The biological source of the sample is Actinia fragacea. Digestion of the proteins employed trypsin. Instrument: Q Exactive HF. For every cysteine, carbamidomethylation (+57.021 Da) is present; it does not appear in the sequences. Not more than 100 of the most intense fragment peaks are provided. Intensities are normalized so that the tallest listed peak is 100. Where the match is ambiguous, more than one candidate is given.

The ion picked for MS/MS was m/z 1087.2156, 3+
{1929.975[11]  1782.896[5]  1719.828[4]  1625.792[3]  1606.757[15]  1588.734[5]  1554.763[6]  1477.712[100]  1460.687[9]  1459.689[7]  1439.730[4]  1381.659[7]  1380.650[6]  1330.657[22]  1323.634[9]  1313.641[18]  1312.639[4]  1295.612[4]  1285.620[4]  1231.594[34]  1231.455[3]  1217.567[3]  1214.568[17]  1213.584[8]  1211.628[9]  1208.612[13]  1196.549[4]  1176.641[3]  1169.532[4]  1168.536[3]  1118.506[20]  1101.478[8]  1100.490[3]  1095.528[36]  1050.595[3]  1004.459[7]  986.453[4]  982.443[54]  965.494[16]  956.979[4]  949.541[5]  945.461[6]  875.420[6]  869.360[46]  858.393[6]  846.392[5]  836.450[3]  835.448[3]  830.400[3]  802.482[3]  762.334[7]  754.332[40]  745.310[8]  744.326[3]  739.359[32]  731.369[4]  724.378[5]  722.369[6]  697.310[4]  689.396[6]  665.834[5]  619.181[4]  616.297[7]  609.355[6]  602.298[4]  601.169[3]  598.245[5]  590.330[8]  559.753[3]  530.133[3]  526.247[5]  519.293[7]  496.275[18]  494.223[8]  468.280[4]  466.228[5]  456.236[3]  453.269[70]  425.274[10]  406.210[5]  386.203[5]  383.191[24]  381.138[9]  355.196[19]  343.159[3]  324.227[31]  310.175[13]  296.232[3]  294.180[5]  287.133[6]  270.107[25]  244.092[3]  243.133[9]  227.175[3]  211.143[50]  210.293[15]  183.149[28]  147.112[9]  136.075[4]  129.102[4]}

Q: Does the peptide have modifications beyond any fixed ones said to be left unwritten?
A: No modification to report.

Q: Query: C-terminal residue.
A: K, lysine.

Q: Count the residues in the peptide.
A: A total of 31 residues.

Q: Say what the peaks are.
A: y_1-H2O+ (129.102); Imm-Y (136.075); y_1+ (147.112); int. PL-CO (183.149); int. PL (211.143); int. LL (227.175); int. IE (243.133); int. EN (244.092); int. PGD (270.107); b_4+ (287.133); y_2+ (310.175); int. PLL (324.227); int. IDGG (343.159); int. PGDI (383.191); b_5+ (386.203); int. PLLE (453.269); int. PGDII (496.275); y_4+ (526.247); b_7-NH3+ (598.245); int. PGDIII (609.355); y_6+ (697.310); y_14++ (739.359); b_8-H2O+ (744.326); b_8-NH3+ (745.310); y_7+ (754.332); b_8+ (762.334); b_9-NH3+ (858.393); y_8+ (869.360); b_9+ (875.420); y_18-NH3++ (956.979); y_18++ (965.494); y_9+ (982.443); b_10-H2O+ (986.453); b_10+ (1004.459); y_10+ (1095.528); b_11-H2O+ (1100.490); b_11-NH3+ (1101.478); b_11+ (1118.506); y_11+ (1208.612); b_12-H2O+ (1213.584); b_12-NH3+ (1214.568); b_12+ (1231.594); b_13-H2O+ (1312.639); b_13-NH3+ (1313.641); y_12+ (1323.634); b_13+ (1330.657); y_13+ (1380.650); y_13+ M+1 (1381.659); y_14-H2O+ (1459.689); y_14-NH3+ (1460.687); y_14+ (1477.712); y_15-H2O+ (1588.734); y_15+ (1606.757); y_16+ (1719.828); b_17+ (1782.896); y_18+ (1929.975)

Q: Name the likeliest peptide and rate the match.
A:
#1 AGSAVDNFIENLVPLLEPGDIIIDGGNSEYK	0.99

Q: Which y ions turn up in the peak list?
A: y1, y2, y4, y6, y7, y8, y9, y10, y11, y12, y13, y14, y15, y16 and y18.

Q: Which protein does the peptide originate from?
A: 6-phosphogluconate dehydrogenase, decarboxylating (LOC116298045, A0A6P8IBN0, Actinia tenebrosa), residues 79 to 109.

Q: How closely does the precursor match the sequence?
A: m/z calculated: 1087.2171. Resulting error: -1.4 ppm.